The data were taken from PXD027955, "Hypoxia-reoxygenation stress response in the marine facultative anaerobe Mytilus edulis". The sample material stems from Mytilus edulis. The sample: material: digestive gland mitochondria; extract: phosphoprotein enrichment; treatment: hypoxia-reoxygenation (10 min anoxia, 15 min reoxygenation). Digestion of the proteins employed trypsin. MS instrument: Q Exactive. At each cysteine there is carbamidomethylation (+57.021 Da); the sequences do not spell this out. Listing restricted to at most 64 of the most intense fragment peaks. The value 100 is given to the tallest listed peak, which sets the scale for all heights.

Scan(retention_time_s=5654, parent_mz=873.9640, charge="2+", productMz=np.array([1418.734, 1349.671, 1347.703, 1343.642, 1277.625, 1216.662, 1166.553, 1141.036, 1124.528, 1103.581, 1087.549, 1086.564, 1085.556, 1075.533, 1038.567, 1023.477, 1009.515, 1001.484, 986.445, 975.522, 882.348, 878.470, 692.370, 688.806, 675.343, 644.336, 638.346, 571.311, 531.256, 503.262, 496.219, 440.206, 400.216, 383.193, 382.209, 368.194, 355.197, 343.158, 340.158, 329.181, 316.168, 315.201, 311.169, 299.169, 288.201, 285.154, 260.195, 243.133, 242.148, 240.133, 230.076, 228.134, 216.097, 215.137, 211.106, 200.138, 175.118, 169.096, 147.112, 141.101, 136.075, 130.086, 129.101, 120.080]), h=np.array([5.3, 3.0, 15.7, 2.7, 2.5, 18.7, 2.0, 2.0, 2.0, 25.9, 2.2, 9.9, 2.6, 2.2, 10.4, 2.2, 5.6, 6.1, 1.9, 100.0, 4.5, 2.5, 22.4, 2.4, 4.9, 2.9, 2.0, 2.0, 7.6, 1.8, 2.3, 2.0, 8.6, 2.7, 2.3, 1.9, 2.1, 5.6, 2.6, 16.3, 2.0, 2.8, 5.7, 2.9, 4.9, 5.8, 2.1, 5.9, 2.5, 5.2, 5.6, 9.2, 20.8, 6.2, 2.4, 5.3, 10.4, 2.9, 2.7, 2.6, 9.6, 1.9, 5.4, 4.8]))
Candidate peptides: {"TNLAMLQPSVPGYTVR": "99%"}
Modified residues: none
Formula: C77H127N21O23S
Mass error: +0.0 ppm
Cleavages seen: 9 of 15
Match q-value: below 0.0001
Protein match: phosphoenolpyruvate carboxykinase (GTP) (MEDL_62370, A0A8S3UYT5)
Position in protein: 314-329
Species: Mytilus edulis
Neutral mass: 1745.913 Da
Stretches of unproven order: T1-N2, S9-V10, P11-V15
Annotation: 136.075 Y immonium, 175.118 y(1), 200.138 int NL-CO, 216.097 b(2), 228.134 int NL, 242.148 int LQ, 299.169 int NLA, 311.169 b(3)-H2O, 316.168 int LAM, 329.181 b(3), 382.209 b(4)-H2O, 383.193 b(4)-NH3, 400.216 b(4), 503.262 a(5), 531.256 b(5), 644.336 b(6), 675.343 y(6)-NH3, 692.370 y(6), 878.470 y(8), 975.522 y(9), 1103.581 y(10), 1216.662 y(11), 1347.703 y(12), 1418.734 y(13)